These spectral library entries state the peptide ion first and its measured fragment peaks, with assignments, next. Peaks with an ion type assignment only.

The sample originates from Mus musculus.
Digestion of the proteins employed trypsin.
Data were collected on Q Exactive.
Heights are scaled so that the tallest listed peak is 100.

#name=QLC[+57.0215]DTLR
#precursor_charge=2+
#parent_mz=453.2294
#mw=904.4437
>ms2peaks
  74.061=8 (imm(T))
  84.045=17 (imm(Q-NH3))
  86.097=100 (imm(L/I))
  101.071=12 (a1)
  112.087=4 (imm(R-NH3))
  133.043=47 (imm(C(cam)))
  158.093=7 (y1-NH3)
  175.119=34 (y1)
  187.144=7 (int TL-CO)
  197.129=42 (int TL-H2O)
  214.155=15 (a2)
  215.139=6 (int TL)
  224.140=11 (b2-H2O)
  225.124=9 (b2-NH3)
  242.150=4 (b2)
  271.177=3 (y2-NH3)
  276.065=4 (int C[+57.0215]D)
  288.203=11 (y2)
  323.651=4 (y5-H2O++)
  332.657=6 (y5++)
  377.112=5 (int C[+57.0215]DT)
  385.154=4 (b3-NH3)
  389.251=27 (y3)
  444.224=34 (p-H2O++)
  486.268=14 (y4-H2O)
  499.201=4 (b4-H2O)
  504.277=31 (y4)
  646.293=2 (y5-H2O)
  647.282=4 (y5-NH3)
  664.308=37 (y5)
  777.392=4 (y6)
Assignment confidence: firm

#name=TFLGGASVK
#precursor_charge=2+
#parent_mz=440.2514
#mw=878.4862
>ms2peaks
  72.082=78 (imm(V))
  74.061=16 (a1)
  84.082=29 (imm(K-NH3))
  86.097=58 (imm(L/I))
  101.072=29 (int GA-CO)
  120.081=37 (imm(F))
  129.066=10 (int GA)
  129.103=34 (y1-H2O)
  130.087=19 (y1-NH3)
  143.118=6 (int LG-CO)
  147.113=36 (y1)
  171.113=4 (int LG)
  186.088=4 (int GGA)
  221.129=100 (a2)
  240.134=6 (int ASV-H2O)
  246.181=4 (y2)
  249.124=21 (b2)
  258.145=25 (int ASV)
  273.120=3 (int GGAS)
  333.213=5 (y3)
  344.193=3 (b3-H2O)
  518.294=21 (y6)
  631.378=26 (y7)
Assignment confidence: firm

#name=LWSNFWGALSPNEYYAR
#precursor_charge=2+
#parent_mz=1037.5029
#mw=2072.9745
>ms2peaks
  159.092=45 (imm(W))
  175.120=13 (y1)
  202.083=10 (int SN)
  212.104=7 (int PN)
  242.150=9 (int GAL)
  272.175=32 (a2)
  300.170=13 (b2)
  349.150=16 (int SNF)
  572.280=14 (y4)
  648.313=12 (b5)
  798.345=11 (y6-NH3)
  912.423=75 (y7)
  999.453=63 (y8)
  1112.542=41 (y9)
  1240.596=100 (y11)
  1426.678=75 (y12)
Assignment confidence: firm